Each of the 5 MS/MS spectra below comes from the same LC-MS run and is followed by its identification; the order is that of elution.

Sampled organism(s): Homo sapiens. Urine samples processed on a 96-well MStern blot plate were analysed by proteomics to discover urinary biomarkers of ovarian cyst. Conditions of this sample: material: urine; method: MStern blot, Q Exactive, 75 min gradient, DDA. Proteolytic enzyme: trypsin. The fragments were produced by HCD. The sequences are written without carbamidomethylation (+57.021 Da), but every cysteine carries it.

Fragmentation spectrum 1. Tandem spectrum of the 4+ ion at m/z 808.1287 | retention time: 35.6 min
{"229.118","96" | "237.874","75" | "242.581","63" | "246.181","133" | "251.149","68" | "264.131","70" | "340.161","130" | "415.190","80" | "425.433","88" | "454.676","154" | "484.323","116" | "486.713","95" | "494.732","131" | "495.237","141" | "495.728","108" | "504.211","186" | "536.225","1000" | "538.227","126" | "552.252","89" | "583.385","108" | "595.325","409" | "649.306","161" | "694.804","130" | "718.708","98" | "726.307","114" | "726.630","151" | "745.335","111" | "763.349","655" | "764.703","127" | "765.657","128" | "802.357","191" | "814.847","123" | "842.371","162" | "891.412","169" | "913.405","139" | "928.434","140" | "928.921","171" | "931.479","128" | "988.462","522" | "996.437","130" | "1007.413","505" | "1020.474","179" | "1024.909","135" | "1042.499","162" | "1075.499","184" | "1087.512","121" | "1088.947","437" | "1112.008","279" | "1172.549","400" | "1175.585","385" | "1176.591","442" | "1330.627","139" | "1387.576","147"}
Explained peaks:
536.225  y4
649.306  y5
763.349  y6
891.412  y7
988.462  y8
494.732  y8++
1075.499  y9
1172.549  y10
454.676  b8++
1007.413  b9
504.211  b9++
1330.627  b12
745.335  y6-H2O
1020.474  b18-NH3++
1112.008  b20-H2O++
251.149  int. IH
340.161  int. PQN
495.237  y8++ 13C
Candidate peptides: {"NCHHSGSQVPLIHCNLTTPSPQNISNCR via the M+1 peak": "very likely, 90%"}

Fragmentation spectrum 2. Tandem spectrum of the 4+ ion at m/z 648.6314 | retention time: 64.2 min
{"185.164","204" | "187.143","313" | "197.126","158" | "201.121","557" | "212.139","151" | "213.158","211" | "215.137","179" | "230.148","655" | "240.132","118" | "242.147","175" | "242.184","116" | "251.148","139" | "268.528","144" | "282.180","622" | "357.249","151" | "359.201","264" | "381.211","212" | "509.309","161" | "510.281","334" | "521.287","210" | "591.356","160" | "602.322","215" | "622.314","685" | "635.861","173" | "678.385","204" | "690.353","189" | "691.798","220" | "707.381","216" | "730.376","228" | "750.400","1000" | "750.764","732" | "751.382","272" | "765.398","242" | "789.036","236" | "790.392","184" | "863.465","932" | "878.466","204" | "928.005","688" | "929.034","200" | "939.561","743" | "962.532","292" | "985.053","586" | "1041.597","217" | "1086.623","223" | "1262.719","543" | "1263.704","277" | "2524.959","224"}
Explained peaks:
521.287  y4
622.314  y5
750.400  y6
863.465  y7
962.532  y8
1262.719  y11
510.281  y13+++
878.466  y15++
928.005  y16++
215.137  b2
197.126  b2-H2O
187.143  a2
282.180  int. PAL
Candidate peptides: {"ITKPALLVLNHETAKVIQTAFQR": "very likely, 90%"}

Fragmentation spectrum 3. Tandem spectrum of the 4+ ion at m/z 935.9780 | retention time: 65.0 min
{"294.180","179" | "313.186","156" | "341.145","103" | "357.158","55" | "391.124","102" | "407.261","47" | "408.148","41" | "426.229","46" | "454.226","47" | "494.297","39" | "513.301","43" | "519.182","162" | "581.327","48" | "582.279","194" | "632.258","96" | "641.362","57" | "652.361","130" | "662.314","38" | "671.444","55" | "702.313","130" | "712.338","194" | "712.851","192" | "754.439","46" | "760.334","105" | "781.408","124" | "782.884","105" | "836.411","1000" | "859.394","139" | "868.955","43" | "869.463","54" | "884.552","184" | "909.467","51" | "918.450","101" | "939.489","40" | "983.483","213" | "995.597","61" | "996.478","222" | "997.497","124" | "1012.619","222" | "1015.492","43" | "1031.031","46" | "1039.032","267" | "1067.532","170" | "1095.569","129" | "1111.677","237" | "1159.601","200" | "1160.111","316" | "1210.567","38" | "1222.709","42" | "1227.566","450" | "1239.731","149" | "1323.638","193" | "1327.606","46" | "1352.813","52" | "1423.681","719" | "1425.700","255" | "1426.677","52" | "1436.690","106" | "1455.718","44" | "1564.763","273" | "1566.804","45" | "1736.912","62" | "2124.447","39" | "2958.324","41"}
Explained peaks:
294.180  y2
407.261  y3
494.297  y4
581.327  y5
652.361  y6
781.408  y7
909.467  y8
1067.532  y10
1227.566  y11
1423.681  y13
712.338  y13++
996.478  y27+++
313.186  b3
641.362  b6
754.439  b7
1455.718  b13
1736.912  b16
868.955  b16++
1039.032  b19++
1095.569  b20++
1159.601  b21++
1436.690  y26-H2O++
341.145  int. PQD
357.158  int. PVC
454.226  int. LPQD
702.313  int. PAVCHH
869.463  b16++ 13C
1160.111  b21++ 13C
Candidate peptides: {"LQAQSLLPAVCHHPALPQDLQPVCASQEASSIFK": "very likely, 90%"}

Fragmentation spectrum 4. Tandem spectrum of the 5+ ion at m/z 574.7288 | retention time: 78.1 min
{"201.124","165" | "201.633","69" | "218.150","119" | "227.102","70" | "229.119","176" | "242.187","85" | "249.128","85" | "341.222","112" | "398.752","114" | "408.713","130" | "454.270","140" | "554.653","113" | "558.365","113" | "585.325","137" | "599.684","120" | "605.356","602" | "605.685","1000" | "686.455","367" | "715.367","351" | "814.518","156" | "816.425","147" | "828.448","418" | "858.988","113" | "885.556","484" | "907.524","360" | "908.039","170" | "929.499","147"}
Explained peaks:
218.150  y2
558.365  y5
686.455  y6
814.518  y7
885.556  y8
858.988  y15++
907.524  y16++
605.356  y16+++
715.367  b7
828.448  b8
201.124  y2-NH3
229.119  int. DI
242.187  int. LK
341.222  int. LNL
605.685  y16+++ 13C
Candidate peptides: {"GDVSLKDIIDPAFRASWIAQKLNLAK": "very likely, 90%"}

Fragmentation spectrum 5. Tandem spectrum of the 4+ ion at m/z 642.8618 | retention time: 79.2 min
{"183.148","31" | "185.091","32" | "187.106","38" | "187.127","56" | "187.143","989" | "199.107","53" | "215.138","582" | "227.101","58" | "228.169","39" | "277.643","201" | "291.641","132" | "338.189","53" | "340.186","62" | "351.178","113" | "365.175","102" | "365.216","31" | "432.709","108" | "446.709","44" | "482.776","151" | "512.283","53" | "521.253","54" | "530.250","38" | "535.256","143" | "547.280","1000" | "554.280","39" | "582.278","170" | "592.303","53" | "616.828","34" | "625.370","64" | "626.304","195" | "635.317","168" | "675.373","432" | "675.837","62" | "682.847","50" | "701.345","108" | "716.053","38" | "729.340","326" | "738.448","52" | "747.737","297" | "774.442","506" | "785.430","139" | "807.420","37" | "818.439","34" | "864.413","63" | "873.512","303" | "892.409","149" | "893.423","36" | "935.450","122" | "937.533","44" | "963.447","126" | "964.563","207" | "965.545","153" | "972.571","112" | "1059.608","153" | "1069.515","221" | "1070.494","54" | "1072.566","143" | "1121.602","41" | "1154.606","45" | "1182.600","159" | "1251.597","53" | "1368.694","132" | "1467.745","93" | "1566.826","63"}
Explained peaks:
547.280  y5
675.373  y6
338.189  y6++
774.442  y7
873.512  y8
972.571  y9
1059.608  y10
1072.566  y19++
747.737  y20+++
785.430  y21+++
215.138  b2
530.250  y5-NH3
187.143  a2
185.091  int. PS
187.106  int. SV
228.169  int. VK
Candidate peptides: {"TLIPSTFFRDFAISVVVKPSSTR": "very likely, 90%"}